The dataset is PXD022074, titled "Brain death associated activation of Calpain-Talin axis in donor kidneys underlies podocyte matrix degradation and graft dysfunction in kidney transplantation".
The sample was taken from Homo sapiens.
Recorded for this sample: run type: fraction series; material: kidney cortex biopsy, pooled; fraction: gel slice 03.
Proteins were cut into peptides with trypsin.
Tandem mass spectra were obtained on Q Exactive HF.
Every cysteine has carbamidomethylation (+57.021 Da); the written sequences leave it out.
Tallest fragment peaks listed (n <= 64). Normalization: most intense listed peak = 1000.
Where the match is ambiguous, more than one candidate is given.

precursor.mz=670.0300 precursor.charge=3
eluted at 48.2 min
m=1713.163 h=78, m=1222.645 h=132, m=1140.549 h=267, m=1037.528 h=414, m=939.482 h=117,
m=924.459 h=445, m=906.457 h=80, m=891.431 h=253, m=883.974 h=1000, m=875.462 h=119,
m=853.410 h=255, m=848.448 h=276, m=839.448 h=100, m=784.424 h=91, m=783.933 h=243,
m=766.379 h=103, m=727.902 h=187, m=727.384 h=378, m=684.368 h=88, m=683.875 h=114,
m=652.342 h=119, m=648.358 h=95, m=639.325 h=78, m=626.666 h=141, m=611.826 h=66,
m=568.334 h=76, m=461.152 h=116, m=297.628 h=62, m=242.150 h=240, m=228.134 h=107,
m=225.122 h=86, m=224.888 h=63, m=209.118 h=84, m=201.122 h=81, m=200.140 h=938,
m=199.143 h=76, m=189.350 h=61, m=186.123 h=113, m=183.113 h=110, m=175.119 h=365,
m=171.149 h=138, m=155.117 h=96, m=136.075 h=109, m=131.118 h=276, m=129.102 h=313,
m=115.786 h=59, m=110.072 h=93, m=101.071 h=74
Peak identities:
m/z 101.071: Imm-Q
m/z 110.072: Imm-H
m/z 175.119: y1
m/z 225.122: b2-NH3
m/z 242.150: b2
m/z 648.358: y10²⁺
m/z 683.875: y11²⁺
m/z 727.384: y12²⁺
m/z 783.933: y13²⁺
m/z 848.448: y14²⁺
m/z 875.462: y15-NH3²⁺
m/z 883.974: y15²⁺
m/z 939.482: y16-NH3²⁺
Leading candidate: IQAEISAHELTLEELRR (near certain)
Elemental formula: C86H146N26O29
Calculated mass: 2007.0749 Da
Precursor mass error: -3.3 ppm
Cleavages seen: 7 of 16
Organism: Homo sapiens
Order taken from the database: I1-Q2, H8-R16
Likely also present: NIDSEEVGKIASNSATAFR (3+), giving b2 228.134, y6 652.342, y7 766.379, y8 853.410, y9 924.459